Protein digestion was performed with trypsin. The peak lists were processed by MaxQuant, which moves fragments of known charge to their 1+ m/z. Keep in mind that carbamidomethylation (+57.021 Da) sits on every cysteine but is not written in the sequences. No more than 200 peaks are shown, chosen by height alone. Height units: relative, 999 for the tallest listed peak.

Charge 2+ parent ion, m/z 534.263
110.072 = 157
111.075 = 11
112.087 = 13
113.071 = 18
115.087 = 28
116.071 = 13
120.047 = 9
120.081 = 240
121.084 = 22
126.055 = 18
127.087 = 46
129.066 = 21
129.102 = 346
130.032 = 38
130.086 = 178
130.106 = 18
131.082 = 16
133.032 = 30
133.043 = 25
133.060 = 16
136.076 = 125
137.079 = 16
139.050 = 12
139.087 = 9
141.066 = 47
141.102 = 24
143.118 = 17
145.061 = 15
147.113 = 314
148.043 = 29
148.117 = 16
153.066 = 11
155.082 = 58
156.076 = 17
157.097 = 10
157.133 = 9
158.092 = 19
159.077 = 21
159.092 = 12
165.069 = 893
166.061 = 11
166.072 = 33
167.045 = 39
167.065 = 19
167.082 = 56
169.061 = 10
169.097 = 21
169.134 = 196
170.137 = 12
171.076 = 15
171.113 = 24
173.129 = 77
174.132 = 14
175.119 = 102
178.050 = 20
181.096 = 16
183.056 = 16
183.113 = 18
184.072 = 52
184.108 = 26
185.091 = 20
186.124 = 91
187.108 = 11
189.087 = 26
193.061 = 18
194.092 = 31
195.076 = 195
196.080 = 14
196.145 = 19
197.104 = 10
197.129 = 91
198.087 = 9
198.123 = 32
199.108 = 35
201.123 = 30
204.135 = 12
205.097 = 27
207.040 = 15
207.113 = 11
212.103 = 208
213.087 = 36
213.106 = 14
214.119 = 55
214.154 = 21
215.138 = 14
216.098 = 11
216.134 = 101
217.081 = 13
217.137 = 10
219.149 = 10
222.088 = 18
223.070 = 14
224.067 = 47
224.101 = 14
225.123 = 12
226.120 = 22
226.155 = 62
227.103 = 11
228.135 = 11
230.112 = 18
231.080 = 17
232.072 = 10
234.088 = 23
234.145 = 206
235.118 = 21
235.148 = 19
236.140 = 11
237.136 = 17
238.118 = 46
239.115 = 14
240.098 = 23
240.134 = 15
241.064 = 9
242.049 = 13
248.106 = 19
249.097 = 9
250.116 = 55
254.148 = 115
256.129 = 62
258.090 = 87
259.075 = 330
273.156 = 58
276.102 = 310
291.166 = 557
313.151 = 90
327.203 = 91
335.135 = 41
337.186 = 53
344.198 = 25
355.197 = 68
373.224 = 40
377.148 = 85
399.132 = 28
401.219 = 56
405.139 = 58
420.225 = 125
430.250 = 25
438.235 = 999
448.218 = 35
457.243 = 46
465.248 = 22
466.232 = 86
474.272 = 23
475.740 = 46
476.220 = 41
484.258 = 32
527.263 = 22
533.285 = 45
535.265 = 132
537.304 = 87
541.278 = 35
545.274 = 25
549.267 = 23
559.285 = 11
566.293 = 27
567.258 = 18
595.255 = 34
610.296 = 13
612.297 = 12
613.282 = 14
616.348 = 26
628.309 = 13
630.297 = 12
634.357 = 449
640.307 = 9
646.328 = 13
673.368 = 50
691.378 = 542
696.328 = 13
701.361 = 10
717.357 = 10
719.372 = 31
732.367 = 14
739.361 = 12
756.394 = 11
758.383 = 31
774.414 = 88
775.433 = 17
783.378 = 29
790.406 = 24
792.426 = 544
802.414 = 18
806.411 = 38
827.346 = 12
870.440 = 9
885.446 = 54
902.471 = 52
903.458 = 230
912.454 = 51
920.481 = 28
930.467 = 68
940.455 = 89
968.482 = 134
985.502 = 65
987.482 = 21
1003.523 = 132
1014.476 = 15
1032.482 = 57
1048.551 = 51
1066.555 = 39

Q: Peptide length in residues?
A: 10 amino acid residues.

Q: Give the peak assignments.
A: 147.11: y1; 234.15: y2; 291.17: y3; 438.24: y4; 537.30: y5; 634.36: y6; 691.38: y7; 792.43: y8; 920.48: y9; 276.10: b2; 377.15: b3; 630.30: b6; 129.10: y1-H2O; 130.09: y1-NH3; 216.13: y2-H2O; 273.16: y3-H2O; 420.23: y4-H2O; 616.35: y6-H2O; 673.37: y7-H2O; 337.19: y7-H2O^2; 774.41: y8-H2O; 902.47: y9-H2O; 903.46: y9-NH3; 212.10: b2-CH4SO; 258.09: b2-H2O; 259.08: b2-NH3; 313.15: b3-CH4SO; 566.29: b6-CH4SO; 120.05: a1; 248.11: a2; 127.09: int. GP-CO; 131.08: int. TG-CO; 141.07: int. TG-H2O; 145.06: int. GS; 155.08: int. GP; 159.08: int. TG; 169.13: int. PV-CO; 197.13: int. PV; 205.10: int. FG; 230.11: int. QT; 238.12: int. TGP-H2O; 254.15: int. GPV; 256.13: int. TGP; 344.20: int. PVF; 355.20: int. TGPV; 401.22: int. GPVF; 120.08: imm F; 121.08: imm F+i; 130.11: y1-H2O+i; 148.12: y1+i; 170.14: int. PV-CO+i; 213.11: b2-CH4SO+i; 217.14: y2-H2O+i; 235.15: y2+i

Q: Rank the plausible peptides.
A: M(+15.99)QTGPVFGSK (99%)